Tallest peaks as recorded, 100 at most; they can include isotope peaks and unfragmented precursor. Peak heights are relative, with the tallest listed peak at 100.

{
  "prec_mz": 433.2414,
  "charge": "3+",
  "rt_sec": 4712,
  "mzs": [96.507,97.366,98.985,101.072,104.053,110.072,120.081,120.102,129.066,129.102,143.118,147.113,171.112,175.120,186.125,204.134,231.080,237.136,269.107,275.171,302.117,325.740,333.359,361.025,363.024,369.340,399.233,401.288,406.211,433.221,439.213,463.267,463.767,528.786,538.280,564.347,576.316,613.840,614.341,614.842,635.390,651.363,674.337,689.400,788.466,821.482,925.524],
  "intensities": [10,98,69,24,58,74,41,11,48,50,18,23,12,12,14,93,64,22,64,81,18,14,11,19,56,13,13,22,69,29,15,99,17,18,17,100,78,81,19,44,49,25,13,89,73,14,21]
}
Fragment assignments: a2 101.072; imm(M) 104.053; imm(H) 110.072; b2 129.066; y1-H2O 129.102; int GL-CO 143.118; y1 147.113; int GL 171.112; y2-H2O 186.125; y2 204.134; int HV 237.136; int MH 269.107; y3 275.171; y4 406.211; int GLMH 439.213; y9²⁺ 463.267; y9²⁺ iso1 463.767; y10²⁺ 528.786; y6 576.316; y12²⁺ 613.840; y12²⁺ iso1 614.341; y7 689.400; y8 788.466; y9 925.524
Peptide: AGLMHVLGLMAGK
Confidence in the match: secure, 99%
Lower-ranked matches: -
Share of listed intensity explained: 60%
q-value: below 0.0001
Protein match: Nickel-dependent hydrogenase, large subunit (Pden_3095, A1B6N2)
Protein positions: 151-163
Order not shown by the fragments: G8-L9

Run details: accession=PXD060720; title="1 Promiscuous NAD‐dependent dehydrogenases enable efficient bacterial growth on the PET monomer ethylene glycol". Organism of origin: Paracoccus denitrificans SD1. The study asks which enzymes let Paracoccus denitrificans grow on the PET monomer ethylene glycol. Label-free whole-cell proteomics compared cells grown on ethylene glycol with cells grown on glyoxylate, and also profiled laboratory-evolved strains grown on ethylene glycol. Experimental condition: material: cells. The digestion used trypsin. Acquisition details: instrument Orbitrap Exploris 480, fragmentation HCD.